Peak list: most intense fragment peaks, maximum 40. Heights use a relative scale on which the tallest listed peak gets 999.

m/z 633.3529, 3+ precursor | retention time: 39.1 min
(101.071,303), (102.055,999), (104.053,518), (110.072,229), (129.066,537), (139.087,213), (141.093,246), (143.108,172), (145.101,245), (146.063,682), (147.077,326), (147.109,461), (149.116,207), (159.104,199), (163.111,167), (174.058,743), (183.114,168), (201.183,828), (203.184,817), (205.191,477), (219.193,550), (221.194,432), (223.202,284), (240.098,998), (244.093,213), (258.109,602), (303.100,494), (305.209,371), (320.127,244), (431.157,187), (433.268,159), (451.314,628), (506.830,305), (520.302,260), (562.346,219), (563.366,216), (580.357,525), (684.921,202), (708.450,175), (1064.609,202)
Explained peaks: 451.314: y1 +K[iTRAQ8plex], 580.357: y2 +E, 506.830: y3 2+ +K[iTRAQ8plex], 563.366: y4 2+ +L, 684.921: y6 2+ +NE, 174.058: b1 +[Acetyl]-M, 303.100: b2 +E, 431.157: b3 +Q, 562.346: y2-H2O, 146.063: a1, 101.071: imm(Q), 102.055: imm(E), 104.053: imm(M), 305.209: whole tag
Peptide: [Acetyl]-MEQVNELK[iTRAQ8plex]EK[iTRAQ8plex] (prob. 0.99)
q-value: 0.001 | Observed mass: 1897.037 Da

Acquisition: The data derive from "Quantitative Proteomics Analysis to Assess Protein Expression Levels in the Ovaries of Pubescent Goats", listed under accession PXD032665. The sample material stems from Capra hircus. Sample conditions: strain: Anhui white goat; material: ovary; itraq mix: prepubertal and pubertal ovaries. For digestion, trypsin was used. Which instrument? Q Exactive HF.